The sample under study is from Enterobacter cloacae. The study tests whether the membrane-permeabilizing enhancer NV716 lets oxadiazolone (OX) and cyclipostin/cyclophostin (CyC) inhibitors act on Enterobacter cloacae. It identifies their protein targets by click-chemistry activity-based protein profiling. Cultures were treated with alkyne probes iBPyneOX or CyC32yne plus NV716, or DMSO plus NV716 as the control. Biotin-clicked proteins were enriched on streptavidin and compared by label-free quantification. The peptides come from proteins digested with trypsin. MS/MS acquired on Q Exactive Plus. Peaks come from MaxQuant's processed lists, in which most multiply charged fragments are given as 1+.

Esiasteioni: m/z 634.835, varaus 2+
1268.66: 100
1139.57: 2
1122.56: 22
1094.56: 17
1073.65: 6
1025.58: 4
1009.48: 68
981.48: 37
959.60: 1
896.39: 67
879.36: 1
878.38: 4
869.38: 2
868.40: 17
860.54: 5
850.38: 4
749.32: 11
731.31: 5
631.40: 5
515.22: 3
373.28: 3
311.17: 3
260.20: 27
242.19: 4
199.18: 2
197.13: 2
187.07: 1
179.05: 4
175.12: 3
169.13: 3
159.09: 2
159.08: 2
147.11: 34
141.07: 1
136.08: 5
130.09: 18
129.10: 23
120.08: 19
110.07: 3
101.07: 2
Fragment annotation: 101.07 [a2], 120.08 [Imm-F], 129.10 [y1-H2O], 130.09 [y1-NH3], 147.11 [y1], 159.08 [AD-CO internal], 187.07 [AD internal], 242.19 [y2-H2O], 260.20 [y2], 373.28 [y3], 515.22 [b5], 731.31 [b7-H2O], 749.32 [b7], 868.40 [a8], 878.38 [b8-H2O], 879.36 [b8-NH3], 896.39 [b8], 981.48 [a9], 1009.48 [b9], 1025.58 [y8], 1094.56 [a10], 1122.56 [b10], 1268.66 [prec]
Peptide call: GADRDFSFIIK
Estimated confidence: 99%
Lower-ranked matches: none
Calculated mass: 1267.6561 Da
Explained intensity: 90%
Cleavages seen: 6 of 10
Observed mass: 1267.655 Da
Order not shown by the fragments: G1-D3, R4-D5, F6-S7